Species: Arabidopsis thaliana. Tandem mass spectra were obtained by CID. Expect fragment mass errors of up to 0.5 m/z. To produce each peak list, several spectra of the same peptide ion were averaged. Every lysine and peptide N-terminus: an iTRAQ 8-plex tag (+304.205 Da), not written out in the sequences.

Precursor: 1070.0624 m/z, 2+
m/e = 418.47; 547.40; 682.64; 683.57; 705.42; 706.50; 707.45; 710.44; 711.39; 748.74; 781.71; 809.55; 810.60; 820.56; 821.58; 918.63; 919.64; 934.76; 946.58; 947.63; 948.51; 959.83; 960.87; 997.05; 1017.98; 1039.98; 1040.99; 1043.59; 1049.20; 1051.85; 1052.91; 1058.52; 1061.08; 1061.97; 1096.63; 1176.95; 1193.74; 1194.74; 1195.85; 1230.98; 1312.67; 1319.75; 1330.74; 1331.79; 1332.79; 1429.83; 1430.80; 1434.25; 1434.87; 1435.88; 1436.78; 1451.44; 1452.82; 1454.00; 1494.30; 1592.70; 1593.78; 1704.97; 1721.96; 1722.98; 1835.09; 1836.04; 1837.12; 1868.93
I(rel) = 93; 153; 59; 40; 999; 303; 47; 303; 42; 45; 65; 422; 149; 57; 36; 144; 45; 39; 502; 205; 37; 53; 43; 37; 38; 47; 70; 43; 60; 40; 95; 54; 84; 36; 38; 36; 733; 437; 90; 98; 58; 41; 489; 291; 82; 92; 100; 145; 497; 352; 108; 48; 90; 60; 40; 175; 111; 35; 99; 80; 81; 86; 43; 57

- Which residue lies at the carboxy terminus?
  R (arginine).

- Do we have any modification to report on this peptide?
  Nope.

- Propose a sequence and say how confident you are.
  - LEYVHPYLDGVYNPR, almost certain

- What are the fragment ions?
  705.42 y6 | 820.56 y7 | 1096.63 y9 | 1193.74 y10 | 1330.74 y11 | 1429.83 y12 | 1592.70 y13 | 1721.96 y14 | 418.47 b1 | 547.40 b2 | 710.44 b3 | 809.55 b4 | 946.58 b5 | 1043.59 b6 | 1319.75 b8 | 1434.87 b9 | 1312.67 y11-H2O | 1704.97 y14-NH3 | 918.63 a5 | 1061.08 prec-H2O++ | 706.50 y6 iso1 | 711.39 b3 iso1 | 810.60 b4 iso1 | 821.58 y7 iso1 | 947.63 b5 iso1 | 1194.74 y10 iso1 | 1331.79 y11 iso1 | 1430.80 y12 iso1 | 1435.88 b9 iso1 | 1593.78 y13 iso1 | 1722.98 y14 iso1

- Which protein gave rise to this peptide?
  Protein TOC75-3, chloroplastic (TOC75-3, Q9STE8), residues 514 to 528.

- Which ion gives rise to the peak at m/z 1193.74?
  Assignment for m/z 1193.74: y10, i.e. the last 10 residues (PYLDGVYNPR), charge 1+.

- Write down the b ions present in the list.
  b1, b2, b3, b4, b5, b6, b8 and b9.

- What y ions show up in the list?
  y6, y7, y9, y10, y11, y12, y13 and y14.